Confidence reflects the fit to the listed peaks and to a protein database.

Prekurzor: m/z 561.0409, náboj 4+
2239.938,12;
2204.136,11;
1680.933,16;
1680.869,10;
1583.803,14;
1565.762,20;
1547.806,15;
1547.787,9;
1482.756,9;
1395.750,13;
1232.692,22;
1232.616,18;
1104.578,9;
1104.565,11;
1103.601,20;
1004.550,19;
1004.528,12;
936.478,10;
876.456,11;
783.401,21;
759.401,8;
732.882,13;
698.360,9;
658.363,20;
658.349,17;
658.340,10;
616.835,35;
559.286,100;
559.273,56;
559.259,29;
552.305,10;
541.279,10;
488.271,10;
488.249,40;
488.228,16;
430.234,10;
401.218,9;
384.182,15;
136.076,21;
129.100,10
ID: KPAPPREVEVEYSTVASPRE (probable)
Calculated monoisotopic mass: 2240.1437 Da
Error: -4.1 ppm
Source protein: CMRF35-like molecule 8 (CD300A, Q9UGN4)
Observed mass: 2240.134 Da
Residues whose order the peaks leave open: K1-E9, P18-E20
Marked peaks:
2239.938,12 ?;
2204.136,11 ?;
1680.933,16 ?;
1680.869,10 ?;
1583.803,14 b14;
1565.762,20 ?;
1547.806,15 ?;
1547.787,9 ?;
1482.756,9 b13;
1395.750,13 b12;
1232.692,22 ?;
1232.616,18 ?;
1104.578,9 ?;
1104.565,11 ?;
1103.601,20 b10;
1004.550,19 b9;
1004.528,12 ?;
936.478,10 ?;
876.456,11 ?;
783.401,21 b14-H2O²⁺;
759.401,8 y7;
732.882,13 b13-H2O²⁺;
698.360,9 b12²⁺;
658.363,20 ?;
658.349,17 y6;
658.340,10 ?;
616.835,35 b11²⁺;
559.286,100 y5;
559.273,56 ?;
559.259,29 ?;
552.305,10 b10²⁺;
541.279,10 y5-H2O;
488.271,10 ?;
488.249,40 y4;
488.228,16 ?;
430.234,10 ?;
401.218,9 y3;
384.182,15 y3-NH3;
136.076,21 Y immonium;
129.100,10 ?

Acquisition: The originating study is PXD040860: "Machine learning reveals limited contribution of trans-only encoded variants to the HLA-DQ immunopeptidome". This sample is of Homo sapiens origin. Sample conditions: run type: fraction series; strain: IHW09043; material: HLA-homozygous B lymphoblastoid cells; medium: RPMI with 15% fetal bovine serum and sodium pyruvate; extract: HLA-DQ-bound peptides (SPVL3 antibody affinity eluate); fraction: RP-HPLC fraction 19. Enzyme: none (no digestion step). The spectra were recorded on TripleTOF 5600.